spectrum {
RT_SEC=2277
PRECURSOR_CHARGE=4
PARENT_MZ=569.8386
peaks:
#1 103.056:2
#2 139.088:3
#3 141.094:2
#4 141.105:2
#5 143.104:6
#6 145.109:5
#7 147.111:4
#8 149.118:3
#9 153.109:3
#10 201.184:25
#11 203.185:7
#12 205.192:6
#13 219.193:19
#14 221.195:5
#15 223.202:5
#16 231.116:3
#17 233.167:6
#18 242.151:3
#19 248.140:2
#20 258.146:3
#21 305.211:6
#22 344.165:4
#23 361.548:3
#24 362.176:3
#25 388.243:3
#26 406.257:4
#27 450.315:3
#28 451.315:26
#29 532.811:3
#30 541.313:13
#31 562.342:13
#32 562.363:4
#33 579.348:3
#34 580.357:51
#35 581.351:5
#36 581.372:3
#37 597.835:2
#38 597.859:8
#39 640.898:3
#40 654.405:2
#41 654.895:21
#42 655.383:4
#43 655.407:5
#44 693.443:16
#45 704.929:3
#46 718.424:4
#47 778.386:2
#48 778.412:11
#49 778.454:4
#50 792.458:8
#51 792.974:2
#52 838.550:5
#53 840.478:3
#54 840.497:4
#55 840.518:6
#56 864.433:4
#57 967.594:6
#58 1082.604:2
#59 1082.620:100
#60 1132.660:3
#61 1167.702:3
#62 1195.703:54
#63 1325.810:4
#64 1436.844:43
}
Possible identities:
- [+304.2054]-TK[+304.2054]EDIIQFIEK[+304.2054] | very strong
PTMs: an iTRAQ 8-plex tag on the N-terminus, an iTRAQ 8-plex tag on K2 and an iTRAQ 8-plex tag on K11
Formula: C83[13C]21H174N23[15N]3O29
Monoisotopic mass: 2275.3556 Da
Cleavages seen: 10 of 10
From protein: Protein disulfide-isomerase (Ahy_A07g033739, A0A445C9Y8)
Organism: Arachis hypogaea
Residues the ladder does not order: none
Peaks accounted for: 305.211 whole tag, 406.257 b1, 451.315 y1, 532.811 b4-H2O++, 562.342 y2-H2O, 580.357 y2, 654.895 b6++, 655.383 y8++, 693.443 y3, 792.458 b8++, 838.550 b2, 840.497 b9-NH3++, 967.594 b3, 1082.620 b4, 1167.702 a5, 1195.703 b5, 1436.844 b7

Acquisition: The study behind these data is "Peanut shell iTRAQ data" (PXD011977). The sample derives from Arachis hypogaea. Sample conditions: run type: fraction series; material: shell; extract: high-pH reversed-phase peptide fraction; itraq channels: mixed treatment conditions. Protease: trypsin. Instrument for these spectra: TripleTOF 5600.